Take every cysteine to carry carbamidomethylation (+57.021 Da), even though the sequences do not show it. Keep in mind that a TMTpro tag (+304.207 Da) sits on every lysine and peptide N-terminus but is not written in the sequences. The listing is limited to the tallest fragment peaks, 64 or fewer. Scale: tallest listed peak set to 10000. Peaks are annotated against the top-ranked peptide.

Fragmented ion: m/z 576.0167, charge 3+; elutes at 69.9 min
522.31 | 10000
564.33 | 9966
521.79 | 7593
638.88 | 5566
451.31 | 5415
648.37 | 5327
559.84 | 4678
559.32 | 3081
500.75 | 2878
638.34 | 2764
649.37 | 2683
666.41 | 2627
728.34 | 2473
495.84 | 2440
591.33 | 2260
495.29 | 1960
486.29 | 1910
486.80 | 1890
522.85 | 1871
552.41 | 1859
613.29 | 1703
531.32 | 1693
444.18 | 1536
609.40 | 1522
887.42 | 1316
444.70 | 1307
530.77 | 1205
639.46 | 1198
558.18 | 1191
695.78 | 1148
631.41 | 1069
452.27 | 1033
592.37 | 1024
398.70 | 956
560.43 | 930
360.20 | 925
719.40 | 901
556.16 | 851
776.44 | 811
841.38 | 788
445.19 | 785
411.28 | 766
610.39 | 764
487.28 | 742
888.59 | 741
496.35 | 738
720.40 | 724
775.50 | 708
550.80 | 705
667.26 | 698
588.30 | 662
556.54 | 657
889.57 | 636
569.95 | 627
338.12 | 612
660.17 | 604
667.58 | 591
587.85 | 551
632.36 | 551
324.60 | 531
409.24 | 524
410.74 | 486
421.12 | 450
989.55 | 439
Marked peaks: {"444.70": "b6 2+", "451.31": "y1", "452.27": "y1 13C", "486.29": "b7-H2O 2+", "495.29": "b7 2+", "521.79": "b8-H2O 2+", "530.77": "b8 2+", "552.41": "y2", "559.32": "b9 2+", "587.85": "b10 2+", "591.33": "y3-H2O", "592.37": "y3-H2O 13C", "609.40": "y3", "610.39": "y3 13C", "631.41": "b3", "632.36": "b3 13C", "638.34": "b11 2+", "666.41": "y4", "667.26": "y4 13C", "719.40": "y5-H2O", "775.50": "b5", "989.55": "b7"}
Candidate: NLVSGLTAGGTK, high, 99%
Modified residues: only the fixed ones
Elemental formula: C63[13C]14H134N16[15N]4O23
Bonds covered: 8 of 11
Protein's organism: Streptomyces formicae

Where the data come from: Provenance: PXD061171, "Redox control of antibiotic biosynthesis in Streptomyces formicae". The sample comes from Streptomyces formicae. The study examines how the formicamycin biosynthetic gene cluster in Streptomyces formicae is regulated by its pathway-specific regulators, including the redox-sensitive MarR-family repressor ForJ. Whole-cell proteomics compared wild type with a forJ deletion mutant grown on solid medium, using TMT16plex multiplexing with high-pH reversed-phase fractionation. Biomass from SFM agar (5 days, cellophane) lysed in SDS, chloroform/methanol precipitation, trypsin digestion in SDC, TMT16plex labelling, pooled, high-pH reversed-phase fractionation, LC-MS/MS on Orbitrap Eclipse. Conditions of this sample: material: whole-cell biomass; medium: SFM agar; time: 5 days growth. The protein sample was treated with trypsin for digestion. Instrument: Orbitrap Eclipse; fragmentation: CID. MS2 resolution: low (0.5 m/z tolerance).